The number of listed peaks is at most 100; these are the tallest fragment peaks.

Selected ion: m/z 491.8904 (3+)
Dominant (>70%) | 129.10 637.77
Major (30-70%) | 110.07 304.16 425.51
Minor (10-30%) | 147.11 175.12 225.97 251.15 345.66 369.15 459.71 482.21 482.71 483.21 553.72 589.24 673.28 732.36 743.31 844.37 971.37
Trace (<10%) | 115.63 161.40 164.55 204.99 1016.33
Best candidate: KAPAEGDDDRDER
Probability: 99%
Could also be: none found
PTMs: none | Molecular formula: C57H92N20O26 | Monoisotopic mass: 1472.6492 Da | Precursor error: +0.1 ppm | Intensity explained: 43% | Neutral mass: 1472.649 Da | Residues whose order the peaks leave open: E5-D8, D9-D11
Ion assignments: y1 (175.12) | y2 (304.16) | y5++ (345.66) | y11+++ (425.51) | y9++ (553.72) | y10++ (589.24) | y11++ (637.77) | y12++ (673.28)

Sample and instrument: The sample material stems from Scophthalmus maximus. Recorded for this sample: material: liver lipid droplets; time: 48 hours post-injection; treatment: PBS injection (control). Proteins were digested with trypsin. The spectra come from Q Exactive HF, and fragmentation was by HCD.